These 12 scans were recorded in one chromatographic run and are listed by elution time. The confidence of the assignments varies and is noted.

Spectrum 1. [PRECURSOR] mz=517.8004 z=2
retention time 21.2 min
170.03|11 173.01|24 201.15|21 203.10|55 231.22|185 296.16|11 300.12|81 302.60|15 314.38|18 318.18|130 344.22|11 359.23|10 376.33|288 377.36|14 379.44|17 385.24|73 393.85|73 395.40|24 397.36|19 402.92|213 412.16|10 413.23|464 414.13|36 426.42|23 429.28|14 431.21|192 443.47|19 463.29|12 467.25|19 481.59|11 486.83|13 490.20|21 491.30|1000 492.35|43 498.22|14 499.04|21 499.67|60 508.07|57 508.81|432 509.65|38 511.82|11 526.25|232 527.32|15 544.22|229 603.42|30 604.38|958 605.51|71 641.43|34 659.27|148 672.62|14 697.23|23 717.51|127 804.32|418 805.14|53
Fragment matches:
a2	203.10
b2	231.22
b3-H2O	300.12
b3	318.18
y1	376.33
y1 isotope	377.36
y5++	402.92
b4-H2O	413.23
b4-H2O isotope	414.13
b4	431.21
y2	491.30
y2 isotope	492.35
precursor-H2O++	508.81
b5-H2O	526.25
b5-H2O isotope	527.32
b5	544.22
y3	604.38
y3 isotope	605.51
b6-H2O	641.43
b6	659.27
y4	717.51
y5	804.32
y5 isotope	805.14
Ranked matches:
1. TESILDK[TMT6plex]	very high, 99%
Mods: a TMT 6/10/11-plex tag on K7

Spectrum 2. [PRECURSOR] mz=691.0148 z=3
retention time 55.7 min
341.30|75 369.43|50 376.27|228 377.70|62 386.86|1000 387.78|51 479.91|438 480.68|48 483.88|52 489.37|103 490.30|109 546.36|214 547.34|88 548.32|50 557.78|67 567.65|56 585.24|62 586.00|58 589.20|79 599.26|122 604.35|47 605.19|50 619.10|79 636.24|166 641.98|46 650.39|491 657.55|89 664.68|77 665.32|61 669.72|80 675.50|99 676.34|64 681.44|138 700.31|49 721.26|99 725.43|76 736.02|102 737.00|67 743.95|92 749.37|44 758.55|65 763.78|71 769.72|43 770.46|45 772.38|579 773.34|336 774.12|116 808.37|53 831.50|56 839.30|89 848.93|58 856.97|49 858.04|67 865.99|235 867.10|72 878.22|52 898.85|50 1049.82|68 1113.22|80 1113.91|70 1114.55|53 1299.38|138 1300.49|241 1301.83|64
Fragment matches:
b3	341.30
y1	376.27
y5++	386.86
y6++	479.91
y2	489.37
y3	546.36
y3 isotope	547.34
b5	585.24
b11++	650.39
y9++ or y4-H2O	657.55
y4	675.50
b6	700.31
y11++	743.95
y5	772.38
y5 isotope	773.34
y12++	808.37
b15-H2O++	839.30
y13++	865.99
b11	1299.38
Ranked matches:
1. NLIDEDGNNQWPEGLK[TMT6plex]	very high, 99%
Mods: a TMT 6/10/11-plex tag on K16

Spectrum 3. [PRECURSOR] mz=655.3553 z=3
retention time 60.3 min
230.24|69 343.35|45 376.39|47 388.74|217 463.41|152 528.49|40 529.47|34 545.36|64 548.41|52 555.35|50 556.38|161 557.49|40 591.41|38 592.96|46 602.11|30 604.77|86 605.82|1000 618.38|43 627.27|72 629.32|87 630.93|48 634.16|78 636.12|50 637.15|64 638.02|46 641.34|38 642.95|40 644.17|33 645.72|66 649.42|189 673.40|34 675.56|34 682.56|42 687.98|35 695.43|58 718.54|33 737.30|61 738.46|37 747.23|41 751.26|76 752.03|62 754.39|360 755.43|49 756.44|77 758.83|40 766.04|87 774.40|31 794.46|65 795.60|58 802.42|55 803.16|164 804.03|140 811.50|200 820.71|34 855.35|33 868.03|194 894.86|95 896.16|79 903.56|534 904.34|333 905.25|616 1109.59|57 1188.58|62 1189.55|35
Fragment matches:
b1	343.35
y1	376.39
y2	463.41
y7++	555.35
y3	591.41
y8++	604.77
b9++	605.82
a4	629.32
precursor-H2O+++	649.42
y4	754.39
y4 isotope	755.43
b5	756.44
y12++	811.50
y7	1109.59
Ranked matches:
1. [TMT6plex]-LQGEVVAFDYQSK[TMT6plex] with a sodium ion in place of a proton (+21.982 Da); the site is not settled	high, 90%

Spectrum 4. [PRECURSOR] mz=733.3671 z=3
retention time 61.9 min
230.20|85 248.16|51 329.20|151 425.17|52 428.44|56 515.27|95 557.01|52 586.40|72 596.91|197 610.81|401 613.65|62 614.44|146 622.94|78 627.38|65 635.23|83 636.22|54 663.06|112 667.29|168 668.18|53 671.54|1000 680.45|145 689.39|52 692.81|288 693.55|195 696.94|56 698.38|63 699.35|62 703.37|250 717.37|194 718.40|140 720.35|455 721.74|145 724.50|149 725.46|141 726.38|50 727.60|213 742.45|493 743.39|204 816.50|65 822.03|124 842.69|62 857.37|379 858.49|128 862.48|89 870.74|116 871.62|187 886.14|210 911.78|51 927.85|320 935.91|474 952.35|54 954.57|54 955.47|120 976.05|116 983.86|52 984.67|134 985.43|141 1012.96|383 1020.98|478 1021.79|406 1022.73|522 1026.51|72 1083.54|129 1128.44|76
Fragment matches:
b1	329.20
b3	515.27
b4	586.40
y6	614.44
y11++	635.23
b10++	671.54
a5	689.39
b5	717.37
y7-H2O	724.50
precursor-H2O+++	727.60
y7	742.45
y7 isotope	743.39
b6	816.50
y8	857.37
y8 isotope	858.49
b14++	870.74
y16++	886.14
b15++	927.85
y17++	935.91
b16++	983.86
b17++	1012.96
Ranked matches:
1. [TMT6plex]-VVSAMVNC[Carbamidomethyl]NDDQGVLLGR plus a sodium ion in place of a proton (+21.982 Da), site not determined	high, 90%

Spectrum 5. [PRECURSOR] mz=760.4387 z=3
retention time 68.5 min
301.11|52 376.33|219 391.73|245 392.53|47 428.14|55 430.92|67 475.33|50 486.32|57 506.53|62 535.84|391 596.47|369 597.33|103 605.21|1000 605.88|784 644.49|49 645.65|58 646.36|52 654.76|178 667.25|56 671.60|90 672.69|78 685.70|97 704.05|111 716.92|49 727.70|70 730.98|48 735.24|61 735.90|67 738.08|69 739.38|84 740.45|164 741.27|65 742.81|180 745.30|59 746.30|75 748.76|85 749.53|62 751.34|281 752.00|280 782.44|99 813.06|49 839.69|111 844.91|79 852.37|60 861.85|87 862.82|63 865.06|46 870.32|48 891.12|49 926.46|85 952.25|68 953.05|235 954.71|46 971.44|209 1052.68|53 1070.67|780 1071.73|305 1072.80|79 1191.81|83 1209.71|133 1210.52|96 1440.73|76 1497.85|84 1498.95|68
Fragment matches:
y1	376.33
y5++	391.73
y2	475.33
y8++	506.53
b8++	535.84
y10-H2O++	596.47
y10++	605.21
y11++ or b11-H2O++	654.76
b4	671.60
y4	685.70
b13-H2O++	740.45
y5	782.44
y6	839.69
y15++	861.85
y7	954.71
b7	971.44
b8-H2O	1052.68
b8	1070.67
b8 isotope	1071.73
y10-H2O	1191.81
y10	1209.71
y10 isotope	1210.52
b12	1440.73
b13	1497.85
b13 isotope	1498.95
Ranked matches:
1. [TMT6plex]-TLNIN[Deamidated]GQVPTGDGPPLVK[TMT6plex]	moderate, 80%
2. [TMT6plex]-TLN[Deamidated]INGQVPTGDGPPLVK[TMT6plex]	very low, 10%
The peaks do not settle the modification site.

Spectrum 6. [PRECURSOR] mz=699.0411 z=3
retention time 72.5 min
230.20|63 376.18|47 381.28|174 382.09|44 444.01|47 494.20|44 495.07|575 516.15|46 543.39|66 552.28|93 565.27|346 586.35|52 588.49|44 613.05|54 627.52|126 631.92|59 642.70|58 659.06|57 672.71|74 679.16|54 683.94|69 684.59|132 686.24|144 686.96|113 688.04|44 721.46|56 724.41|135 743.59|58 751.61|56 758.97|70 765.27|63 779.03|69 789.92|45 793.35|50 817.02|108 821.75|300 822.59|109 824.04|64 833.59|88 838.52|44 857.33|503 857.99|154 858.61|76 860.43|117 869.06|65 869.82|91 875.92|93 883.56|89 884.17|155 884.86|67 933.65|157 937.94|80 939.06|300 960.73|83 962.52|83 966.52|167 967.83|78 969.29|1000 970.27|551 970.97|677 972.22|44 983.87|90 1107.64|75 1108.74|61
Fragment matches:
y1	376.18
y6++	495.07
y7++	552.28
b4	588.49
b10++	686.24
y4	724.41
b11++	743.59
b5	751.61
b12++	779.03
y11++	789.92
y12++	833.59
b13++	860.43
y13++	884.17
b8	1107.64
b8 isotope	1108.74
Ranked matches:
1. [TMT6plex]-VTSAYLQDIENAYK[TMT6plex] plus a sodium ion in place of a proton (+21.982 Da), site not determined	high, 90%

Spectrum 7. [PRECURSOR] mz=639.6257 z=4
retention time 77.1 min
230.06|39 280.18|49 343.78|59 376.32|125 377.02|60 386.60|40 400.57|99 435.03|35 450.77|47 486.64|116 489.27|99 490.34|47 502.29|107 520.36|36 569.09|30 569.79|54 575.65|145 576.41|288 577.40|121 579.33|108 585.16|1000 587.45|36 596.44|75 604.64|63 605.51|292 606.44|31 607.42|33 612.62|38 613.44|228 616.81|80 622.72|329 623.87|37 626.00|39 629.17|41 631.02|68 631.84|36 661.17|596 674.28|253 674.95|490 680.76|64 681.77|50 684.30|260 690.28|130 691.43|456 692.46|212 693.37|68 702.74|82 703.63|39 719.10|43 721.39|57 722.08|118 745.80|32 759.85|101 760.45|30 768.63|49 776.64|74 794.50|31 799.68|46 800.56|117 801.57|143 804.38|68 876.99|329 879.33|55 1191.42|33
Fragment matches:
b2++	343.78
y1	376.32
b3++	400.57
b5++	486.64
y2	489.27
y3	576.41
y3 isotope	577.40
b12+++	585.16
b1	587.45
b13+++	622.72
b14+++	661.17
b8++ or y4-NH3	674.28
y4	691.43
y4 isotope	692.46
b9++	702.74
b10++	759.85
b3	799.68
y5	804.38
b12++	876.99
Ranked matches:
1. [TMT6plex]-K[TMT6plex]VITAFNDGLN[Ammonia-loss]HLDSLK[TMT6plex]	moderate, 70%

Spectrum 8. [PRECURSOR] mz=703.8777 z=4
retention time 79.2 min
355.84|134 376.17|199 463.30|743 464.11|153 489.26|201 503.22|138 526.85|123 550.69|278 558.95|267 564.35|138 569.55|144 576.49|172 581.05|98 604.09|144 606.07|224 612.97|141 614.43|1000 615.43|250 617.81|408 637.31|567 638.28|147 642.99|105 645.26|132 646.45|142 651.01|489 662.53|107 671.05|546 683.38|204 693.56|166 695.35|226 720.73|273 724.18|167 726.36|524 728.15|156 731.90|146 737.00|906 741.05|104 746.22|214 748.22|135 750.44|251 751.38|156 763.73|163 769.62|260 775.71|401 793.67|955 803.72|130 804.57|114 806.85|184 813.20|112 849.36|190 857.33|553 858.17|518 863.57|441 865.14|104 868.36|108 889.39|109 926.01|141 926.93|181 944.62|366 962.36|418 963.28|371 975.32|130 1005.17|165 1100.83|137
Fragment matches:
y1	376.17
y2	489.26
y8++	569.55
y3	576.49
b8++	614.43
y14+++	617.81
b3	637.31
b3 isotope	638.28
y15+++ or y9++	651.01
b9++	671.05
y17+++	726.36
y11++	737.00
b4	750.44
b4 isotope	751.38
y12++	793.67
y13++	857.33
b5	863.57
y14++	926.01
b6-H2O	944.62
b6	962.36
b15++	1005.17
Ranked matches:
1. [TMT6plex]-EYDLIVHQLATYPDVNNSIK[TMT6plex] with a sodium ion in place of a proton (+21.982 Da) (unlocalised)	high, 90%

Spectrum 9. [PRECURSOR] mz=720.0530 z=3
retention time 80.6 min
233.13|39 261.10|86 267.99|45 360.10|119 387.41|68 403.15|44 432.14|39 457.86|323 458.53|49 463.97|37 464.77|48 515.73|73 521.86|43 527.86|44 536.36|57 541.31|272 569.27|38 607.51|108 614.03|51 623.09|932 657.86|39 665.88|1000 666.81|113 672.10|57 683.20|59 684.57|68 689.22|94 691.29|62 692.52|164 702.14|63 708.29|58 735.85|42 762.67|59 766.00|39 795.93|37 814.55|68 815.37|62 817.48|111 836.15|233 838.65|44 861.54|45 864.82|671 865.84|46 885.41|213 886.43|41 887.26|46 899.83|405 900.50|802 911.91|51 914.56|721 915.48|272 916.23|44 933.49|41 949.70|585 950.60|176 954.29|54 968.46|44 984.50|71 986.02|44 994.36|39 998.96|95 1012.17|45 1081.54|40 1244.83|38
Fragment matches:
a2	233.13
b2	261.10
b3	360.10
y8++	457.86
b11++	623.09
y18+++	665.88
y12++	684.57
y13++	762.67
y7	817.48
y14++	836.15
y15++	864.82
y16++	899.83
y8	914.56
y8 isotope	915.48
y17++	949.70
Ranked matches:
1. YPVAGFRPLQDPPFADLVR	very high, 99%
Mods: none

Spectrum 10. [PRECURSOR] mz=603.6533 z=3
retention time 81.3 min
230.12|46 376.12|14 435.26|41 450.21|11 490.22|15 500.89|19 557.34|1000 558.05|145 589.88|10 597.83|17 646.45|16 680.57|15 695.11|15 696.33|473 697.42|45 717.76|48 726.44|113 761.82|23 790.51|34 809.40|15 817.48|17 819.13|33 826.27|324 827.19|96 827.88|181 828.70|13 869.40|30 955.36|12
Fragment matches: -
Ranked matches: no peptide assigned

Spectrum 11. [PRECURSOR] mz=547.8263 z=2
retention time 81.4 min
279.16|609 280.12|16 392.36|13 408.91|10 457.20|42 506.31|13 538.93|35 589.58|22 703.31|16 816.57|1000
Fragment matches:
y2	279.16
y3	392.36
precursor-H2O++	538.93
b3	589.58
b6	816.57
Ranked matches:
1. [TMT6plex]-IFVGGLPY	high, 85%
Mods: a TMT 6/10/11-plex tag on the N-terminus

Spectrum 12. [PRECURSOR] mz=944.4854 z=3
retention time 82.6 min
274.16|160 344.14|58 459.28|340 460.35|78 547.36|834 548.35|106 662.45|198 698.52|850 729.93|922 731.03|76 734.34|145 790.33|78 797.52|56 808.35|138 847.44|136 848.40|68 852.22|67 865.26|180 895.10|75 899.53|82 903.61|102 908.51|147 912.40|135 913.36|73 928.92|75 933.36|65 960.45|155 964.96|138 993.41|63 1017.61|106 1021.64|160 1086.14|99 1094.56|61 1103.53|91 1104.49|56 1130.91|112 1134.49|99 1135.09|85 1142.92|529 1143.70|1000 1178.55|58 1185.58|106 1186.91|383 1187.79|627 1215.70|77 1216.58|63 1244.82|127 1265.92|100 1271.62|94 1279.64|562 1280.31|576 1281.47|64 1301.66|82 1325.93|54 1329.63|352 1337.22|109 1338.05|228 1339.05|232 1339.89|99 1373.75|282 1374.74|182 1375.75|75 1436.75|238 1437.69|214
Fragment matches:
y2	274.16
b1	344.14
b2	459.28
y5	547.36
y5 isotope	548.35
y6	662.45
b10++	698.52
b4	734.34
y7	790.33
b12++	808.35
b5	847.44
b5 isotope	848.40
b13++	865.26
y8	903.61
b6	960.45
b15++	964.96
b7	1017.61
b16++	1021.64
y10	1103.53
y10 isotope	1104.49
b18++	1142.92
b19++ or y21++	1186.91
y22++	1244.82
b21++	1279.64
b22++	1329.63
y13	1436.75
y13 isotope	1437.69
Ranked matches:
1. [TMT6plex]-NDFQLIGIQDGYLSLLQDSGEVR with a sodium ion in place of a proton (+21.982 Da) (unlocalised)	high, 90%

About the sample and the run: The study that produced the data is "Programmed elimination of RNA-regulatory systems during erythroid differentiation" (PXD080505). The study covers Homo sapiens and Mus musculus. Experimental condition: material: sorted blood reticulocytes; method: TMT multiplexed, SPS-MS3 with FAIMS; fraction: BPRP fraction 07. Digestion enzyme: trypsin. Note that fragmentation was by CID. Fragment tolerance: 0.5 m/z.